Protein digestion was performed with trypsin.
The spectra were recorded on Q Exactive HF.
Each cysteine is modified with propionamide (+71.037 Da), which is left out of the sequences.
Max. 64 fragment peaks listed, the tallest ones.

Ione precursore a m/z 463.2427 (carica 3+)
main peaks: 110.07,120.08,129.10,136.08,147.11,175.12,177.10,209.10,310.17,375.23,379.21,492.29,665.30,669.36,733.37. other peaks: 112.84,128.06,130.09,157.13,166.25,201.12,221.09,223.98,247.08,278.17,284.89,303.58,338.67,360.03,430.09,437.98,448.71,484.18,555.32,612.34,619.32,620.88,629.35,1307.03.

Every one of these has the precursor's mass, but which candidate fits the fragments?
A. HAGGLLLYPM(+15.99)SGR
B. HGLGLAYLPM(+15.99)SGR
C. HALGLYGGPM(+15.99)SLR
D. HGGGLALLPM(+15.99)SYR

Option C: HALGLYGGPM(+15.99)SLR. The matched b and y ions number 2 for A, 2 for B, 9 for C and 1 for D.

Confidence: 0.99
Ions assigned: 110.07 imm. H, 136.08 imm. Y, 175.12 y1, 201.12 int. SL, 209.10 b2, 221.09 int. YG, 278.17 y5-CH4SO^2+, 310.17 y5^2+, 338.67 y6^2+, 375.23 y3, 379.21 b4, 492.29 b5, 555.32 y5-CH4SO, 612.34 y6-CH4SO, 619.32 y5, 669.36 y7-CH4SO, 733.37 y7